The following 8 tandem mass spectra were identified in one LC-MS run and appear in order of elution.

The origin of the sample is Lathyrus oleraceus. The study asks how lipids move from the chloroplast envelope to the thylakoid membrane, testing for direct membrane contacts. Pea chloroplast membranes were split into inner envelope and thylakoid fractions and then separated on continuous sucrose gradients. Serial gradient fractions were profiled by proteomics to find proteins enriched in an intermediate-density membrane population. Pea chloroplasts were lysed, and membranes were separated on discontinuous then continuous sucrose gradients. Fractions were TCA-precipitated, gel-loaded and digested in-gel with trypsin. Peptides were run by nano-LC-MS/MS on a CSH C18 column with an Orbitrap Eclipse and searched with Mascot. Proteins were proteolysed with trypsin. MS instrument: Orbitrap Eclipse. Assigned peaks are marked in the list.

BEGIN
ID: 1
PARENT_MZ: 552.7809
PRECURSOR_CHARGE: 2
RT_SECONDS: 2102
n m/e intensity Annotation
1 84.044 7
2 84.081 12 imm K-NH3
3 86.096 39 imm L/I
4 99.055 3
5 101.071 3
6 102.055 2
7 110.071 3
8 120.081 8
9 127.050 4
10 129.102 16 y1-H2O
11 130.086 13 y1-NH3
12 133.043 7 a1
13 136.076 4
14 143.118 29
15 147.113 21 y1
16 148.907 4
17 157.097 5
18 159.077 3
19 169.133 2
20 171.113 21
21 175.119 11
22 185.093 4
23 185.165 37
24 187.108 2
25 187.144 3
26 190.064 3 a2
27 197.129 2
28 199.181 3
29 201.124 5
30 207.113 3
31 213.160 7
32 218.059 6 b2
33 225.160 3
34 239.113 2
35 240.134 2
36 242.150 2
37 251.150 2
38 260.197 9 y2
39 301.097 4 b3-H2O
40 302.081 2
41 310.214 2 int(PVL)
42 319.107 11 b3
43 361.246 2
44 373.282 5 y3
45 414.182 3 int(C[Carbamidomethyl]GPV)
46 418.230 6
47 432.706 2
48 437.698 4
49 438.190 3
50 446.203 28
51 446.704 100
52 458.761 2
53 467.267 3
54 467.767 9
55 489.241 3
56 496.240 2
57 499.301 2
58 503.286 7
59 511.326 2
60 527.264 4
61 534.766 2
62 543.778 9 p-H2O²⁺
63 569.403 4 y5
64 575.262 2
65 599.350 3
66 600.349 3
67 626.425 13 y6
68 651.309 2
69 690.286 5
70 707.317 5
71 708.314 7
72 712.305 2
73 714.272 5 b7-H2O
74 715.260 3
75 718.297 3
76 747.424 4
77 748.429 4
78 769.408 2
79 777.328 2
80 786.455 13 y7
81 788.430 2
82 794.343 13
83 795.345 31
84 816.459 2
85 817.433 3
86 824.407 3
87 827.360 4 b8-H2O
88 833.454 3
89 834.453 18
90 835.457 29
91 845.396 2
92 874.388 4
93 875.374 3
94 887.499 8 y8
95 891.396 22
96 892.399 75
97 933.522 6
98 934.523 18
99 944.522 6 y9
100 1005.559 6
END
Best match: C[Carbamidomethyl]GTC[Carbamidomethyl]GPVLIK
Confidence in the match: 99%
Lower-ranked matches: none close
Calculated monoisotopic mass: 1103.5467 Da | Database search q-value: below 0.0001 | Protein match: Altered inheritance of mitochondria protein 32 (KIW84_035263, A0A9D4Y389) | Location: 148-157

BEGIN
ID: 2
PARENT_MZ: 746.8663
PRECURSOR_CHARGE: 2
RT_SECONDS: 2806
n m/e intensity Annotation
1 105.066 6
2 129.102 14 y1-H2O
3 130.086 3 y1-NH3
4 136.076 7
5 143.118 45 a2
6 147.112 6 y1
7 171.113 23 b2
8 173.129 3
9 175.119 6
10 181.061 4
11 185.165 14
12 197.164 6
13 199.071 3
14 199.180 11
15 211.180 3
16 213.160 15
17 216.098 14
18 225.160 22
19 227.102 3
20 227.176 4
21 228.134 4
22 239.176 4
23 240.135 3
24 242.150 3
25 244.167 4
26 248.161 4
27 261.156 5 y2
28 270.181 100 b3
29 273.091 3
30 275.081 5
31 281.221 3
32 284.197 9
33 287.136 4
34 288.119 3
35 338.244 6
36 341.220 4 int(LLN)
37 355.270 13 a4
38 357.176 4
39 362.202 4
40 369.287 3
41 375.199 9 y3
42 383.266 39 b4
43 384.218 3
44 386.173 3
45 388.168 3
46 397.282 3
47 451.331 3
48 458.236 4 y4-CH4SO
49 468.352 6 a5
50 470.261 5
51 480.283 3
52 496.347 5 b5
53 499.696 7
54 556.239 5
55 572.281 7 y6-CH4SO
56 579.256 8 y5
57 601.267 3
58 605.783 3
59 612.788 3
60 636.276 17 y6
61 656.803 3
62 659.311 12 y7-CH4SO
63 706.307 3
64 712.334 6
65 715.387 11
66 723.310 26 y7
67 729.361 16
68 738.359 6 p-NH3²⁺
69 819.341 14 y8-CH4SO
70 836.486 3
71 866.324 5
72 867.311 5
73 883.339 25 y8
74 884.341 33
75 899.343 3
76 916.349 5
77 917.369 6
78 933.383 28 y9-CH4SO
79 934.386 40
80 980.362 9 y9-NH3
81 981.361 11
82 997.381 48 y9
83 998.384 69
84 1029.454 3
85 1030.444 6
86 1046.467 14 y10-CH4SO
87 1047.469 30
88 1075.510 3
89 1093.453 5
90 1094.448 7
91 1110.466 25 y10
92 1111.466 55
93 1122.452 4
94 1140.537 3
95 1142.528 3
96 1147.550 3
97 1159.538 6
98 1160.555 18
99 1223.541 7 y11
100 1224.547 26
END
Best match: GIVLLNC[Carbamidomethyl]SGGM[Oxidation]NNK
Confidence in the match: 99%
Lower-ranked matches: none close
Calculated monoisotopic mass: 1491.7174 Da | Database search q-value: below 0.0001 | Protein match: AB hydrolase-1 domain-containing protein (KIW84_063530, A0A9D4WA28) | Location: 229-242

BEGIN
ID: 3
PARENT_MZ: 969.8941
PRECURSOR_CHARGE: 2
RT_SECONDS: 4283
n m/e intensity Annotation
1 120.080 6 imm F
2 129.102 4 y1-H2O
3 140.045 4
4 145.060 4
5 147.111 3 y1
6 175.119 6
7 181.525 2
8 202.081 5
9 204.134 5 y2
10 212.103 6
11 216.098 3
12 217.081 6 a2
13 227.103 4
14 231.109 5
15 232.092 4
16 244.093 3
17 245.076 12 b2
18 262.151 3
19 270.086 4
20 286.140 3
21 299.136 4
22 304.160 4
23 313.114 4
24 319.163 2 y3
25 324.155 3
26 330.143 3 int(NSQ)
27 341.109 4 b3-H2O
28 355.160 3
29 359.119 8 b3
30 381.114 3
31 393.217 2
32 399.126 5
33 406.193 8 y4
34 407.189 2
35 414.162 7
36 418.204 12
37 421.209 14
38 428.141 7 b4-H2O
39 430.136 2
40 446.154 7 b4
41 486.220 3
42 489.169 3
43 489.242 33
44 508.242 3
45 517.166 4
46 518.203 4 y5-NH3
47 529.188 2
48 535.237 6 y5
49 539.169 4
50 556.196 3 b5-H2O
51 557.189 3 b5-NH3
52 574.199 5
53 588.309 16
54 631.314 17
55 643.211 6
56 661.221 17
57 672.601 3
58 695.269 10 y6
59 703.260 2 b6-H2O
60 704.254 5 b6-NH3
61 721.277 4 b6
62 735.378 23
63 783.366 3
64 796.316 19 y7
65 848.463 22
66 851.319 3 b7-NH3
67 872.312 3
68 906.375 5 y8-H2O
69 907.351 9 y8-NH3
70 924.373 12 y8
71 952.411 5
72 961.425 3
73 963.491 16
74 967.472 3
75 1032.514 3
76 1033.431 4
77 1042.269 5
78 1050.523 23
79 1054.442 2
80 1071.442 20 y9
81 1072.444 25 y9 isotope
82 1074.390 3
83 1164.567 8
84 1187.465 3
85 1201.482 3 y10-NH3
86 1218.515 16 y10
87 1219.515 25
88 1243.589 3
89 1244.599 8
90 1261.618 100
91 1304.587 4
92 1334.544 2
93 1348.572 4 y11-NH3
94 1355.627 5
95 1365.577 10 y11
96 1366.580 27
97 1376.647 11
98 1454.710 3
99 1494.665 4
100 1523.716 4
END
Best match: DENSQFFFQTC[Carbamidomethyl]ESDGK
Confidence in the match: 99%
Lower-ranked matches: none close
Calculated monoisotopic mass: 1937.7738 Da | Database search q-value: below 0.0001

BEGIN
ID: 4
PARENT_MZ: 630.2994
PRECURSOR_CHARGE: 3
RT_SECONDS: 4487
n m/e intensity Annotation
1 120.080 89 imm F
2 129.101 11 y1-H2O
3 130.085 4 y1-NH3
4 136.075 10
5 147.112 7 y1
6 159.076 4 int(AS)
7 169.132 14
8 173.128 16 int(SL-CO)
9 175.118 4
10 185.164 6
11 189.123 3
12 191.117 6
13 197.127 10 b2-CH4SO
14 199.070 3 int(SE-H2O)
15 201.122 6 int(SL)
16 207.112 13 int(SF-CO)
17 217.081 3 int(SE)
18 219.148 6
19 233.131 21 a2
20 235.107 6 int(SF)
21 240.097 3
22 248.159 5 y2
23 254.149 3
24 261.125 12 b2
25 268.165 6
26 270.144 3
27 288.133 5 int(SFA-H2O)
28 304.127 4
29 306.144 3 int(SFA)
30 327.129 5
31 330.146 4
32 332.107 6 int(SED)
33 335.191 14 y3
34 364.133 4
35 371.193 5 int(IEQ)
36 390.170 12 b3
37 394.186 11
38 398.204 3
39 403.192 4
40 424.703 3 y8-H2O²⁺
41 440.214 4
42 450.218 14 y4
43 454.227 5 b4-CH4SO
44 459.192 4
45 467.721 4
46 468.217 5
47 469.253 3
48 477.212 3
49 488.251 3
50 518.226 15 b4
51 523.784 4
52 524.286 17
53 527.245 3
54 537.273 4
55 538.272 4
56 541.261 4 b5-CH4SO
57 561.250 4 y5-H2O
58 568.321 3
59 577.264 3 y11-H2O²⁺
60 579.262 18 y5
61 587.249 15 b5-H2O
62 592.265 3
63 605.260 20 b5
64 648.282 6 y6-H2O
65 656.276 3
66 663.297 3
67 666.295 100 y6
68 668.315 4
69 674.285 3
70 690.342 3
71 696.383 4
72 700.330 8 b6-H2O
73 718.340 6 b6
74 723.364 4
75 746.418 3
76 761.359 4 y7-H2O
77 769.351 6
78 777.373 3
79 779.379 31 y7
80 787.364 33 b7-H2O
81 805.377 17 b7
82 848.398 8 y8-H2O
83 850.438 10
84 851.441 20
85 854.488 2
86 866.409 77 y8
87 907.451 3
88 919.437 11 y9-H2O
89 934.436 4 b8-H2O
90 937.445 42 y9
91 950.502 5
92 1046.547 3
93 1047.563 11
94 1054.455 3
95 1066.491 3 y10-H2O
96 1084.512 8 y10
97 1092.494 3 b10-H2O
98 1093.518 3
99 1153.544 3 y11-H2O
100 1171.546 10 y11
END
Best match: M[Oxidation]IEQSLSFASLSEDSTK
Confidence in the match: 99%
Lower-ranked matches: none close
Calculated monoisotopic mass: 1887.8772 Da | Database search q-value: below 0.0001 | Protein match: Tocopherol O-methyltransferase (KIW84_060660, A0A9D4W3I7) | Location: 114-130

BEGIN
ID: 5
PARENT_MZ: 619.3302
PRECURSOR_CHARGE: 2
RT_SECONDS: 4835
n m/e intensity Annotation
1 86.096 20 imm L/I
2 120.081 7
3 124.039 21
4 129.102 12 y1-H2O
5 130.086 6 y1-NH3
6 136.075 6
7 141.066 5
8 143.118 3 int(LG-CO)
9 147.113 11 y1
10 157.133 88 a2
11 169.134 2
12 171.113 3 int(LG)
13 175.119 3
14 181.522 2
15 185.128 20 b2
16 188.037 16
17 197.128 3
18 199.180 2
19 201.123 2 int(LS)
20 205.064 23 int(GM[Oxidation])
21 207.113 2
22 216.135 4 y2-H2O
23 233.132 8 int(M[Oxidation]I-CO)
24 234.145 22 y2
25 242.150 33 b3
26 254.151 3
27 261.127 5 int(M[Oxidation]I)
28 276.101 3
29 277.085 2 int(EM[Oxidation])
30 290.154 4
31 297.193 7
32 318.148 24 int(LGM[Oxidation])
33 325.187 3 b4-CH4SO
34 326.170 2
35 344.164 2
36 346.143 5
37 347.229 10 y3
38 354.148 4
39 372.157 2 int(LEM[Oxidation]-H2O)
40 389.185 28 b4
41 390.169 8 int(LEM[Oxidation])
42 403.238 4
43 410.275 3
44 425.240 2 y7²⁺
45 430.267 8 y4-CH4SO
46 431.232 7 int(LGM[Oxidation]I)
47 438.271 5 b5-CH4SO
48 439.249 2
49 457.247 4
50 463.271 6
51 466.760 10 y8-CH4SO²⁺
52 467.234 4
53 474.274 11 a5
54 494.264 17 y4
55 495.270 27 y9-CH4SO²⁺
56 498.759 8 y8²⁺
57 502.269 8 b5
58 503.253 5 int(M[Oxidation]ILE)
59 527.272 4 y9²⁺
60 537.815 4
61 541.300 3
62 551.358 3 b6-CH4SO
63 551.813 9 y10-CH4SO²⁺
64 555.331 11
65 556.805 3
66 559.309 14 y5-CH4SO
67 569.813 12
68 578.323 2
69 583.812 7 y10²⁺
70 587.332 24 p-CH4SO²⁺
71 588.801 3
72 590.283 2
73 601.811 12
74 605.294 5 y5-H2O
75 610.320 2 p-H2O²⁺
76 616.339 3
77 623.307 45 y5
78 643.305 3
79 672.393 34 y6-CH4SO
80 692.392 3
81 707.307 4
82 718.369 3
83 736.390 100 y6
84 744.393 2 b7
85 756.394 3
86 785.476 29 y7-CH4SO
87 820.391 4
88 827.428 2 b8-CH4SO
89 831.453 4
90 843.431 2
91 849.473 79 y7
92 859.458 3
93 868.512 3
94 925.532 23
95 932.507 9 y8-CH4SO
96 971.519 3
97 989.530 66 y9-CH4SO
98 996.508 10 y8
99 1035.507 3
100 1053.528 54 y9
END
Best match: ALGM[Oxidation]ILEM[Oxidation]LSK
Confidence in the match: 99%
Lower-ranked matches: none close
Calculated monoisotopic mass: 1236.6458 Da | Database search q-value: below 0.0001

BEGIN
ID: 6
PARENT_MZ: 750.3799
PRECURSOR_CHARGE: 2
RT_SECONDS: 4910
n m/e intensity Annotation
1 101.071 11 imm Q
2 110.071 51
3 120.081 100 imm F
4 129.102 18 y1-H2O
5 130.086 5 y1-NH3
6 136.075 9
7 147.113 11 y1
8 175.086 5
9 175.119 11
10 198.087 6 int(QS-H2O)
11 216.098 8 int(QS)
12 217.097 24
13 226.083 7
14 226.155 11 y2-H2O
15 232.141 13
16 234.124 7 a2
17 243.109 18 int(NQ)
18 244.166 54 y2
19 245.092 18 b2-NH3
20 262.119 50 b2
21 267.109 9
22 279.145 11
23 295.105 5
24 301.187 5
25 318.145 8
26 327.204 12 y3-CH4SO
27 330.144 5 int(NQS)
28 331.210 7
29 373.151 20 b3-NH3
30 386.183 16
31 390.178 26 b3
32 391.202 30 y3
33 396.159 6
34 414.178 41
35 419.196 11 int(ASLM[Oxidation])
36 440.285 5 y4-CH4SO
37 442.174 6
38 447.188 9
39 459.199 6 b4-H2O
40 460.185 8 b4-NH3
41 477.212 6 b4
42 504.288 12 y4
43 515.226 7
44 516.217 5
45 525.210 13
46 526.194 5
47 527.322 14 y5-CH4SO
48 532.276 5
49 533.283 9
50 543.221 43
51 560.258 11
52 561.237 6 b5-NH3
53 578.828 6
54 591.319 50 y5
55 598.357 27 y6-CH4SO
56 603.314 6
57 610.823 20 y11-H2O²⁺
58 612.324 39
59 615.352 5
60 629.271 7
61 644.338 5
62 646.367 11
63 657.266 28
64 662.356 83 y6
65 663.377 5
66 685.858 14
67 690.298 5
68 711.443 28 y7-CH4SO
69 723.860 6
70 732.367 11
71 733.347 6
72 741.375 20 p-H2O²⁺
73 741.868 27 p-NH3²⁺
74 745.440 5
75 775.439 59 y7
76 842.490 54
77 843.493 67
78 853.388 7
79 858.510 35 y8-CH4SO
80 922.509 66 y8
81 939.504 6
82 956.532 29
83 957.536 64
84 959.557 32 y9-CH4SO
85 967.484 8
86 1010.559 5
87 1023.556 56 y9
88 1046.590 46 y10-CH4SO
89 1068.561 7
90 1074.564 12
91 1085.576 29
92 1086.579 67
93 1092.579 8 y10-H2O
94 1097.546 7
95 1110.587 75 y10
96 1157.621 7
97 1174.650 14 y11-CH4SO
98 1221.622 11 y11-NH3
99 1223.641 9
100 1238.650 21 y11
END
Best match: FNQSTFLASLM[Oxidation]PK
Confidence in the match: 99%
Lower-ranked matches: none close
Calculated monoisotopic mass: 1498.7490 Da | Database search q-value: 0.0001 | Protein match: Tripeptidyl-peptidase 2 (KIW84_065364, A0A9D5A9N1) | Location: 108-120

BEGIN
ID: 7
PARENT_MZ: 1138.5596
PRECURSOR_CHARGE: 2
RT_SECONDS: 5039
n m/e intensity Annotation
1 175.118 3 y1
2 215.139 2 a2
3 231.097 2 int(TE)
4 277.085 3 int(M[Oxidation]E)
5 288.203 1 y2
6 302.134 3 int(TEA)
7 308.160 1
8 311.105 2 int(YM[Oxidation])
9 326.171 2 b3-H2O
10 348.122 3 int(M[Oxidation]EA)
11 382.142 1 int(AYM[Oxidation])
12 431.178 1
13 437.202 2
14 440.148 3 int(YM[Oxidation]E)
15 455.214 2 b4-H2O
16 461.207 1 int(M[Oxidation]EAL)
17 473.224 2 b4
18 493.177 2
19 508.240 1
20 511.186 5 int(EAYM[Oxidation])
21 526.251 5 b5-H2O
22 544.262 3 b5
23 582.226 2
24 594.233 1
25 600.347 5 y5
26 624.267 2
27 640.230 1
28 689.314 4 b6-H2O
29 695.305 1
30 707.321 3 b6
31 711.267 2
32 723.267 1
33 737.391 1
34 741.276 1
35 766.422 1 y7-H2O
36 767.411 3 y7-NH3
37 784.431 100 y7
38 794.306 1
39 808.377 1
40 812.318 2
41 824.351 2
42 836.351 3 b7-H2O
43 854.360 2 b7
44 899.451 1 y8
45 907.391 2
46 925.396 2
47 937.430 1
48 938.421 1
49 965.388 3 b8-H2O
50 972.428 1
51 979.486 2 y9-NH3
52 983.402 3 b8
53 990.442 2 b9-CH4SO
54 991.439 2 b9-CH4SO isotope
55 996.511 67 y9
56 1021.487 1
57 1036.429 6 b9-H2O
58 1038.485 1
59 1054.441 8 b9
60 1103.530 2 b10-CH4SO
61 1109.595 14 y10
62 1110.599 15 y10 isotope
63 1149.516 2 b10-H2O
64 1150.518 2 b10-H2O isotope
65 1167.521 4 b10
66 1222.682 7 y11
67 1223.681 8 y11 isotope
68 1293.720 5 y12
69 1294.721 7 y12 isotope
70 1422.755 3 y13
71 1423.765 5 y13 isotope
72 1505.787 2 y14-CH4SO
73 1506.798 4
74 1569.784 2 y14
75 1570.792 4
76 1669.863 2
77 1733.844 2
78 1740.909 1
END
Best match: ELTEAYM[Oxidation]EALIPDPSPTNIR
Confidence in the match: 99%
Lower-ranked matches: none close
Calculated monoisotopic mass: 2275.1042 Da | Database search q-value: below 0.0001 | Protein match: ATP-dependent zinc metalloprotease FTSH 12 (KIW84_044279, A0A9D4XHG0) | Location: 167-186

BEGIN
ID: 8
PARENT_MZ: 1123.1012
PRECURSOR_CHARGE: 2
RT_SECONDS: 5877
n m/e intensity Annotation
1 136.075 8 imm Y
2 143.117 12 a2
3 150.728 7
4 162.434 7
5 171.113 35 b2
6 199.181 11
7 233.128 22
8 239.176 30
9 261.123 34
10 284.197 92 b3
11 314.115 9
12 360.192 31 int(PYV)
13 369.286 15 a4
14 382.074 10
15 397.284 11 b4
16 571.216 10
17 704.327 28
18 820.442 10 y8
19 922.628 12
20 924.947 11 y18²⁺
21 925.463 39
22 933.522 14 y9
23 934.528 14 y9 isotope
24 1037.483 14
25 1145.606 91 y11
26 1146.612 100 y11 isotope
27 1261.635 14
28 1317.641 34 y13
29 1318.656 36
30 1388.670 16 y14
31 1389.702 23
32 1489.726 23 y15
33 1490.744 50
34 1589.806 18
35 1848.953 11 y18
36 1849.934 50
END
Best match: VALIPYVTAGDPDLSTTAEALK
Confidence in the match: 90%
Lower-ranked matches: none close
Calculated monoisotopic mass: 2244.1889 Da | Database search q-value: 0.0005 | Protein match: CTPxI (KIW84_031560, A0A9D4XQU6) | Location: 63-84